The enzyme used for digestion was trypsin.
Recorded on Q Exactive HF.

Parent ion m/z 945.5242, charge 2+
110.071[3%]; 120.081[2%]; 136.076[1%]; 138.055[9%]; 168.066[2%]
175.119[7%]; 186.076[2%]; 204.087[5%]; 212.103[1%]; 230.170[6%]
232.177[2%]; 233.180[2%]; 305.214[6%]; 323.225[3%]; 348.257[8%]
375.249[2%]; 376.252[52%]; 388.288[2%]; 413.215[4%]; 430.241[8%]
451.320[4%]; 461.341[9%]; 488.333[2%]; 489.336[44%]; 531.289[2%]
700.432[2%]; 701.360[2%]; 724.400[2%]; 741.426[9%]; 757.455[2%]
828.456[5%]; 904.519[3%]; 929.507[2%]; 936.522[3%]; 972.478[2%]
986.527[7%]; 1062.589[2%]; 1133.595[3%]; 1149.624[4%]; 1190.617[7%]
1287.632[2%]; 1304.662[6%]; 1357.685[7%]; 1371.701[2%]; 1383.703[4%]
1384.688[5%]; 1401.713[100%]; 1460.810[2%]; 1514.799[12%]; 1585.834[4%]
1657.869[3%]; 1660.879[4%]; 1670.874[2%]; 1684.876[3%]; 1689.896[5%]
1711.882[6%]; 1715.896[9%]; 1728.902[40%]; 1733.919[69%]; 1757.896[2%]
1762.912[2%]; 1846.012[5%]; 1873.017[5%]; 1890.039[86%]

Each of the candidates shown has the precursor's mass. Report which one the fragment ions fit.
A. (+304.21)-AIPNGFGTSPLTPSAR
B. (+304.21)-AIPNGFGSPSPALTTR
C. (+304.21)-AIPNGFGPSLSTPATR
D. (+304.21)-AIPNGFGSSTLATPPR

It is A, (+304.21)-AIPNGFGTSPLTPSAR.

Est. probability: 99%
Peak annotations: 120.081 (Imm-F), 175.119 (y1), 212.103 (internal-PN), 305.214 (tag ion), 348.257 (a1), 376.252 (b1), 413.215 (y4-NH3), 430.241 (y4), 461.341 (a2), 489.336 (b2), 531.289 (y5), 700.432 (b4), 701.360 (y14^2), 724.400 (y7-NH3), 741.426 (y7), 757.455 (b5), 828.456 (y8), 904.519 (b6), 929.507 (y9), 936.522 (prec-H2O^2), 986.527 (y10), 1062.589 (b8), 1133.595 (y11), 1149.624 (b9), 1190.617 (y12), 1287.632 (y13-NH3), 1304.662 (y13), 1383.703 (y14-H2O), 1384.688 (y14-NH3), 1401.713 (y14), 1460.810 (b12), 1514.799 (y15), 1890.039 (prec)